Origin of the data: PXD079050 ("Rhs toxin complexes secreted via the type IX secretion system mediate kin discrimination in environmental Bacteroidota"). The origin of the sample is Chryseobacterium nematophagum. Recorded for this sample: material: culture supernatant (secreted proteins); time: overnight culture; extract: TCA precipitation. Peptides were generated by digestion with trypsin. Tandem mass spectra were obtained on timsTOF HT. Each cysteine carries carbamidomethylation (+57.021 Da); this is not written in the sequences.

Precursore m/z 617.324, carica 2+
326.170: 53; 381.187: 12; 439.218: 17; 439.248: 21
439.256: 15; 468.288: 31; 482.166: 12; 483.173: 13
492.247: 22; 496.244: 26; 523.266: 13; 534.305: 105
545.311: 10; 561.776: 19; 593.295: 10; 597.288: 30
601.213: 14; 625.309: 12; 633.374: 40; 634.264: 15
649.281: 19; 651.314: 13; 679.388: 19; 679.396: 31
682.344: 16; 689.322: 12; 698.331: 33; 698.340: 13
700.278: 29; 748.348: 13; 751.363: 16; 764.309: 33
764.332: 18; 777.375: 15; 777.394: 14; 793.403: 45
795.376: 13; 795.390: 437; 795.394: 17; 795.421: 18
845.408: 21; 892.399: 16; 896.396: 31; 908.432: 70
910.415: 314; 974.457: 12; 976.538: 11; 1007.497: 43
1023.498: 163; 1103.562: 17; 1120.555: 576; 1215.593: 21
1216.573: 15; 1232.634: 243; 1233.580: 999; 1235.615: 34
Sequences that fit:
1. IPIDPTTGYQ(+0.98)K (0.95)
Modified residues: deamidation on Q10
Formula: C56H88N12O19
Share of listed intensity explained: 44%
Bond coverage: 8 of 10
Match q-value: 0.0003
Precursor neutral mass: 1232.633 Da
Annotation:
326.170: 53 [internal PID]; 381.187: 12 [?]; 439.218: 17 [y3]; 439.248: 21 [?]
439.256: 15 [b4]; 468.288: 31 [?]; 482.166: 12 [?]; 483.173: 13 [?]
492.247: 22 [?]; 496.244: 26 [y4]; 523.266: 13 [?]; 534.305: 105 [?]
545.311: 10 [?]; 561.776: 19 [?]; 593.295: 10 [?]; 597.288: 30 [y5]
601.213: 14 [?]; 625.309: 12 [?]; 633.374: 40 [?]; 634.264: 15 [?]
649.281: 19 [internal PTTGYQ(+0.98)]; 651.314: 13 [?]; 679.388: 19 [?]; 679.396: 31 [?]
682.344: 16 [?]; 689.322: 12 [?]; 698.331: 33 [?]; 698.340: 13 [y6]
700.278: 29 [?]; 748.348: 13 [?]; 751.363: 16 [?]; 764.309: 33 [?]
764.332: 18 [?]; 777.375: 15 [y7-H2O]; 777.394: 14 [?]; 793.403: 45 [?]
795.376: 13 [?]; 795.390: 437 [y7]; 795.394: 17 [?]; 795.421: 18 [b8]
845.408: 21 [?]; 892.399: 16 [y8-H2O]; 896.396: 31 [?]; 908.432: 70 [?]
910.415: 314 [y8]; 974.457: 12 [?]; 976.538: 11 [?]; 1007.497: 43 [?]
1023.498: 163 [y9]; 1103.562: 17 [?]; 1120.555: 576 [y10]; 1215.593: 21 [?]
1216.573: 15 [?]; 1232.634: 243 [?]; 1233.580: 999 [?]; 1235.615: 34 [?]